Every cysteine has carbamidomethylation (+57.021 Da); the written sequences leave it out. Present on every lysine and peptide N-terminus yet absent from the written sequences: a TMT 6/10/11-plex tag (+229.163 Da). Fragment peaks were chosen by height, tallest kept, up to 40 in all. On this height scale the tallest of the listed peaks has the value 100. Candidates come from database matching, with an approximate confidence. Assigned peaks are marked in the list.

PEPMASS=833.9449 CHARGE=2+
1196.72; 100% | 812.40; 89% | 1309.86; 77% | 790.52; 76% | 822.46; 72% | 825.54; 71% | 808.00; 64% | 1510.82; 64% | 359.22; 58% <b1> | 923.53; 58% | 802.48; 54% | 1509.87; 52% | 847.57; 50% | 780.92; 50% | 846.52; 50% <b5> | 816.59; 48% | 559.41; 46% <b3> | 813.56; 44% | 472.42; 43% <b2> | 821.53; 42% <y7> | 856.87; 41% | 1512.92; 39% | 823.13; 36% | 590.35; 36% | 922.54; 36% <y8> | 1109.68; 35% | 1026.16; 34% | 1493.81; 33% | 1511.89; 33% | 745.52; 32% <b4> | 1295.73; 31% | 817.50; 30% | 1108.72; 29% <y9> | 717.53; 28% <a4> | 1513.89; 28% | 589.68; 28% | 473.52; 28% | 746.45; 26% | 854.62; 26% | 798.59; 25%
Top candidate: ELSWTPMGYVVR [very likely, 90%]
Calculated monoisotopic mass: 1665.8752 Da
Error: +0.1 ppm
Share of listed intensity explained: 20%
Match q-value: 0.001
Source protein: Selenocysteine insertion sequence-binding protein 2 (SECISBP2, Q96T21)
Measured neutral mass: 1665.875 Da
Order not shown by the fragments: P6-R12

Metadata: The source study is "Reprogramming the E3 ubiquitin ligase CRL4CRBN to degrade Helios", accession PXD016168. Organism: Homo sapiens. Conditions of this sample: run type: fraction series; strain: Jurkat; material: cells; health: T-cell acute lymphoblastic leukemia cell line; time: 4 hours; tmt channels: vehicle (DMSO) x3, ALV1 1 µM, ALV2 1 µM; fraction: 18. Cleaved with trypsin. Instrument: Orbitrap Fusion Lumos; fragmentation: CID. MS2 resolution: low (0.5 m/z tolerance).